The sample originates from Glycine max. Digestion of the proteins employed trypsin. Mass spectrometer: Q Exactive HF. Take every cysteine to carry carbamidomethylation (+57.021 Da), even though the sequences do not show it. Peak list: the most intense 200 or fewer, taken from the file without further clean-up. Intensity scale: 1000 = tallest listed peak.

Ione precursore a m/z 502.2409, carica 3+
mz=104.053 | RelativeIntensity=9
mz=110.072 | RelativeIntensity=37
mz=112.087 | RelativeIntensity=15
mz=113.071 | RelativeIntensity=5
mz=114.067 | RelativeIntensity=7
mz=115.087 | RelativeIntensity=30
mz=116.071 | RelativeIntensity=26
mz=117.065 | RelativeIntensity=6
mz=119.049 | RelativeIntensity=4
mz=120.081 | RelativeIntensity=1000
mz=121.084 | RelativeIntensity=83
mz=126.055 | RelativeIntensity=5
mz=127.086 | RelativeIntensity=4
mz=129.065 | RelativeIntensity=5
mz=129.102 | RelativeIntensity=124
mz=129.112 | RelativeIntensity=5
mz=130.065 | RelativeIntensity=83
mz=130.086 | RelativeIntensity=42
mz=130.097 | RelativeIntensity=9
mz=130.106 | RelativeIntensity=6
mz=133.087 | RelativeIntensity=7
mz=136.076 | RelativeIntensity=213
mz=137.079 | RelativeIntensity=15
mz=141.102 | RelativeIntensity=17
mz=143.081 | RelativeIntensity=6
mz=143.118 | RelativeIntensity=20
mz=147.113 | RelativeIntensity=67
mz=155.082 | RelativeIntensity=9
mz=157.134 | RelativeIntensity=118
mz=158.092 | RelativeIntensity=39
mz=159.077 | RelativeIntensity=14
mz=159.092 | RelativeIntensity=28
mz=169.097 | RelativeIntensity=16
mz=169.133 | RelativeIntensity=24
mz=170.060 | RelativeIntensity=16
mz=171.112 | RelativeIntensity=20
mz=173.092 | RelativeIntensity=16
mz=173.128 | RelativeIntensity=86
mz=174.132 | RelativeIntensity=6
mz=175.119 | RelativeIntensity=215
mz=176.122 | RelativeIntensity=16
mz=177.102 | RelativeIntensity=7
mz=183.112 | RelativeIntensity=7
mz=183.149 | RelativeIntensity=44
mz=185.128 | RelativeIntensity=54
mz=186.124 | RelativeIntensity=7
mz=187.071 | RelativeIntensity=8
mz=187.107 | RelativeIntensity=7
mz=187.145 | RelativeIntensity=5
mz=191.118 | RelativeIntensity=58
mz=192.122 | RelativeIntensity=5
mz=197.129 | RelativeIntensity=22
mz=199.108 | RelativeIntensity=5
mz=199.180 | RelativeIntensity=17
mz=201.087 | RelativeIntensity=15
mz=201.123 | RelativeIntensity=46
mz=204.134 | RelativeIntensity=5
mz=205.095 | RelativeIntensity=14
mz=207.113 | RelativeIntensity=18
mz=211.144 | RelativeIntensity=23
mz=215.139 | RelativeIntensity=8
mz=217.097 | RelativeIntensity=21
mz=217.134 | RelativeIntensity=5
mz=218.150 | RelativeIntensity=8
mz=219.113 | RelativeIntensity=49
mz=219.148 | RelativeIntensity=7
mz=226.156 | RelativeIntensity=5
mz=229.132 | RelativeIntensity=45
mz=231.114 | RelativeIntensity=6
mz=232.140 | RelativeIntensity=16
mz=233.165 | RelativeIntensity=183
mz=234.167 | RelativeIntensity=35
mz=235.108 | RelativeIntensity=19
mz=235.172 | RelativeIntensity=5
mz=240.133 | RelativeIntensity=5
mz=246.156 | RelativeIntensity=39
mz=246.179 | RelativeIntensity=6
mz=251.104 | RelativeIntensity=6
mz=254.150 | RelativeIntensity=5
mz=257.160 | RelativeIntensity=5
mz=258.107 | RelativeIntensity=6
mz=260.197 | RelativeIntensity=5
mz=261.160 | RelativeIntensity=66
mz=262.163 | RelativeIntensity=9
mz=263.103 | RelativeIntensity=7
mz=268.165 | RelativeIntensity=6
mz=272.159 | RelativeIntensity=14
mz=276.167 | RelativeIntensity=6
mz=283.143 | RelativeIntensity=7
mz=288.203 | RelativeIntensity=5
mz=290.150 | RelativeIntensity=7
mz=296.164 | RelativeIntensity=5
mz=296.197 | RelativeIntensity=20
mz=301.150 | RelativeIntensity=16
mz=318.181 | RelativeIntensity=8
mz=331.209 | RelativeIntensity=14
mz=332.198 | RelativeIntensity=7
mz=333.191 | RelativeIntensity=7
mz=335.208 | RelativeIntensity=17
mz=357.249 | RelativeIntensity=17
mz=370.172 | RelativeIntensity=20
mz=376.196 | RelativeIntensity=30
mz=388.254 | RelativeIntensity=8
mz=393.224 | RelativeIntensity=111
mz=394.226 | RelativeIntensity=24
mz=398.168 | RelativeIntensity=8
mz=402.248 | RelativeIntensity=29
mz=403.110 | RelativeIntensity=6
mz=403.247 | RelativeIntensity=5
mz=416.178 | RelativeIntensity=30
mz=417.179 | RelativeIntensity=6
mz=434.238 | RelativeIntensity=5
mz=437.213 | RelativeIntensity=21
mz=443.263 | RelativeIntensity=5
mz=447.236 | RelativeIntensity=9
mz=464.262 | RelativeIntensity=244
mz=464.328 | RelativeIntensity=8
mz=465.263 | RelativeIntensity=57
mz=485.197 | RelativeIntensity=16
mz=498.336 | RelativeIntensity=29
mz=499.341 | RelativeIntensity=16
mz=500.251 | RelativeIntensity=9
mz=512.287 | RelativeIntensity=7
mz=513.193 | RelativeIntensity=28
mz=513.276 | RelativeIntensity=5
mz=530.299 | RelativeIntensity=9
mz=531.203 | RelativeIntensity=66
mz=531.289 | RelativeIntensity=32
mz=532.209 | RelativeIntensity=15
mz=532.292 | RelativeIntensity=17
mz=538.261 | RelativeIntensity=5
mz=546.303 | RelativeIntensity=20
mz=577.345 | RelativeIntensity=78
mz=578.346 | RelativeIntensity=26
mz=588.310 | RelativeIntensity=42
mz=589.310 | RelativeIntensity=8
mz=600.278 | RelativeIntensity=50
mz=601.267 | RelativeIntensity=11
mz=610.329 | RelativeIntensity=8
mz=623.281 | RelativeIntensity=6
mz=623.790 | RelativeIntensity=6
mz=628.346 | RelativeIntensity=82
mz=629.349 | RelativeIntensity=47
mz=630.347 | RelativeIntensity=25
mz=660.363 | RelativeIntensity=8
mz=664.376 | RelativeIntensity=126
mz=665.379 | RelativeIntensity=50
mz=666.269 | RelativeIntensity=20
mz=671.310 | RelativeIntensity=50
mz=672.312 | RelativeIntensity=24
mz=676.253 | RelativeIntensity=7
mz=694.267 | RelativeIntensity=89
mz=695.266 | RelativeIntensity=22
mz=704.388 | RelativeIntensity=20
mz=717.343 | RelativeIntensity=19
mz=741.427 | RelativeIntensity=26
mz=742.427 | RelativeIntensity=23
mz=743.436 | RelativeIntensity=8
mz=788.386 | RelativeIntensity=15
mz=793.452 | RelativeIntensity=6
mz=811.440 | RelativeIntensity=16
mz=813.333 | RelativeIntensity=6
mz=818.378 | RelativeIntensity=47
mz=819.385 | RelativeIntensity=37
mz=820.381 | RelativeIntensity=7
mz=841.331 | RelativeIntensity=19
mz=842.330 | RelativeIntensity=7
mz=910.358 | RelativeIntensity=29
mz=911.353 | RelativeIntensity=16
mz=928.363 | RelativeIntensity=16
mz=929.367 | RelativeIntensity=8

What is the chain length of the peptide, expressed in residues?
The peptide has 13 residues.

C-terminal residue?
The residue is arginine (R).

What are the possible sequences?
KGDDDYFSLAFAR
Assignment confidence: 0.99

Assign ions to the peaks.
y1 (175.119) | y2 (246.156) | y3 (393.224) | y4 (464.262) | y5 (577.345) | y6 (664.376) | y7 (811.440) | b2 (186.124) | b3 (301.150) | b4 (416.178) | b5 (531.203) | b6 (694.267) | b7 (841.331) | b8 (928.363) | y1-NH3 (158.092) | y2-NH3 (229.132) | y3-NH3 (376.196) | y4-NH3 (447.236) | b2-NH3 (169.097) | b3-H2O (283.143) | b4-H2O (398.168) | b5-H2O (513.193) | b6-H2O (676.253) | b8-H2O (910.358) | a6 (666.269) | int LA-CO (157.134) | int SL-CO (173.128) | int SL-H2O (183.112) | int LA (185.128) | int AF-CO (191.118) | int SL (201.123) | int FS-CO (207.113) | int FS-H2O (217.097) | int AF (219.113) | int FS (235.108) | int SLA-H2O (254.150) | int SLA (272.159) | int AFA (290.150) | int LAF (332.198) | int GDDD (403.110) | immonium R-NH3 (112.087) | immonium F (120.081) | immonium R (129.112) | immonium Y (136.076) | immonium F iso1 (121.084) | immonium Y iso1 (137.079) | int SL-CO iso1 (174.132) | y1 iso1 (176.122) | int AF-CO iso1 (192.122) | y3 iso1 (394.226) | b4 iso1 (417.179) | y4 iso1 (465.263) | b5 iso1 (532.209) | y5 iso1 (578.346) | y6 iso1 (665.379) | b6 iso1 (695.266) | b7 iso1 (842.330) | b8 iso1 (929.367)

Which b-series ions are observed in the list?
b2, b3, b4, b5, b6, b7 and b8.

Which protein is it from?
Proline iminopeptidase (LOC100793450, I1ME45), residues 286 to 298.

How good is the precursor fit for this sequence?
Referenced to the computed m/z of 502.2404, the error is +1.0 ppm.